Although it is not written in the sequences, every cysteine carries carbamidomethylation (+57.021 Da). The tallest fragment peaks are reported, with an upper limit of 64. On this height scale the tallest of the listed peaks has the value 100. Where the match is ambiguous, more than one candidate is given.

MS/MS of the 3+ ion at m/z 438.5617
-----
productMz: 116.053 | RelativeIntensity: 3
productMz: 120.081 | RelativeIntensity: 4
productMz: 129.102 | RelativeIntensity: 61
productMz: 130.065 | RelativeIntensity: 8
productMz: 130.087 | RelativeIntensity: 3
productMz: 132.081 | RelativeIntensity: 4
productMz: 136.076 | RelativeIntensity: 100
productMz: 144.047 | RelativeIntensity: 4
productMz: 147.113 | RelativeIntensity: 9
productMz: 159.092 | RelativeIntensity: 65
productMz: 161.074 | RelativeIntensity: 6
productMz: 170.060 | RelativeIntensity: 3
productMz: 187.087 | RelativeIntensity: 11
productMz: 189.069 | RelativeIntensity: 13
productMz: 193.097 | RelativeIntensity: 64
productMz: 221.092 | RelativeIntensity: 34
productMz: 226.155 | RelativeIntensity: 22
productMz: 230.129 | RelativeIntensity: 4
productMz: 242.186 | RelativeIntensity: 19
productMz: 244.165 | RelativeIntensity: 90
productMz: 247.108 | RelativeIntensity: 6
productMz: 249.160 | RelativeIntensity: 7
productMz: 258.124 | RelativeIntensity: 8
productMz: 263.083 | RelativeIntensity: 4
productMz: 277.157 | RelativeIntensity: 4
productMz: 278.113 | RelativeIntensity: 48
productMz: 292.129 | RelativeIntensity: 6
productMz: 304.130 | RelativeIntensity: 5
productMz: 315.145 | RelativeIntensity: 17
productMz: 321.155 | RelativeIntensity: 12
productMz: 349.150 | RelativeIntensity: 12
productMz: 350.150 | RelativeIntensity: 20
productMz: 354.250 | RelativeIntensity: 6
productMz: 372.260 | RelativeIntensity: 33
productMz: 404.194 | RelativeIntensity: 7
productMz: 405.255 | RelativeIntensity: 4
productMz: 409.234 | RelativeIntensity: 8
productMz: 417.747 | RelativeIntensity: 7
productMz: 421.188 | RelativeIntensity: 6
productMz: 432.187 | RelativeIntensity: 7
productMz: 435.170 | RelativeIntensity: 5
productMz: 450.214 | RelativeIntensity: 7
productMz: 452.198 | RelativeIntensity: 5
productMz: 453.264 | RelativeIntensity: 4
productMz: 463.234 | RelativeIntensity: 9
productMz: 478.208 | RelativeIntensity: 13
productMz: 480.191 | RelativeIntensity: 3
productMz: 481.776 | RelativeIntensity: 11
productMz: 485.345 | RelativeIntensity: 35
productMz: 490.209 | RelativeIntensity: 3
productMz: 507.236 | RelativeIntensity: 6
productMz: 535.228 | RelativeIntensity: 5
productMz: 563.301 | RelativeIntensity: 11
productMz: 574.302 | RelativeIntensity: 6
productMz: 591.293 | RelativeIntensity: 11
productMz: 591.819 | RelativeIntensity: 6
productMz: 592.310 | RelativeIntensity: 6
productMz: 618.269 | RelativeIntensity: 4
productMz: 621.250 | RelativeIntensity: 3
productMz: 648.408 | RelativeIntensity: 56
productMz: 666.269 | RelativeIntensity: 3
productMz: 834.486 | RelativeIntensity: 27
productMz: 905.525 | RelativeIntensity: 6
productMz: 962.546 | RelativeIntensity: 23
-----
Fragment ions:
147.113  y1
244.165  y2
372.260  y3
485.345  y4
648.408  y5
834.486  y6
417.747  y6++
905.525  y7
453.264  y7++
962.546  y8
481.776  y8++
591.819  y10++
189.069  b2
480.191  b5
666.269  b6
129.102  y1-H2O
130.087  y1-NH3
226.155  y2-H2O
354.250  y3-H2O
409.234  y6-NH3++
161.074  a2
452.198  a5
193.097  internal-GY-CO
221.092  internal-GY
230.129  internal-AW-CO
242.186  internal-LK
258.124  internal-AW
278.113  internal-GYG
292.129  internal-YGA
315.145  internal-GAW
349.150  internal-GYGA
350.150  internal-WY
421.188  internal-AWY
463.234  internal-WYL
478.208  internal-YGAW
136.076  imm. Y
159.092  imm. W
Candidate sequences: {"MGYGAWYLKPK": "99%"}
PTMs: none; Calculated mass: 1312.6638 Da; Explained intensity: 84%; Bonds covered: 10 of 10; Stretches of unproven order: none

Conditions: Experimental condition: run type: standard. Precursors were fragmented using HCD. The sample consists of synthetic peptides.